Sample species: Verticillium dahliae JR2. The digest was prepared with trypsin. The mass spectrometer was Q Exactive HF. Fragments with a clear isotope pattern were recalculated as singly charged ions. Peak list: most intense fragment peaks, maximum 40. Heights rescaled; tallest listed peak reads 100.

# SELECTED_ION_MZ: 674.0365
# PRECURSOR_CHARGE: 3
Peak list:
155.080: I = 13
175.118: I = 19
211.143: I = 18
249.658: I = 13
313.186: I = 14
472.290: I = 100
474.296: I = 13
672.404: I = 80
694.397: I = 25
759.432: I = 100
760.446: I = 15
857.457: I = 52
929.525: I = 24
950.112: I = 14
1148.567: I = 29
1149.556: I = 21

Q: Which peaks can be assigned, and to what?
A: 175.12 (y1 +R) | 472.29 (y4 +PVT) | 672.40 (y6 +SL) | 759.43 (y7 +S) | 929.53 (y9 +GL) | 211.14 (b2 +IP) | 694.40 (b6) | 857.46 (b7 +Y) | 1148.57 (b10 +YAG)

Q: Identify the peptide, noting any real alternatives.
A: IPPLLC(cam)YYAGLSSLPVTR [99%]

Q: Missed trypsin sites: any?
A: There are none.

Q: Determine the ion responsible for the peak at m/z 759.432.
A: The ion y7 gives the peak at m/z 759.432; it corresponds to the last 7 residues (SSLPVTR), charge 1+.

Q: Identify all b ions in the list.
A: b2, b6, b7 and b10.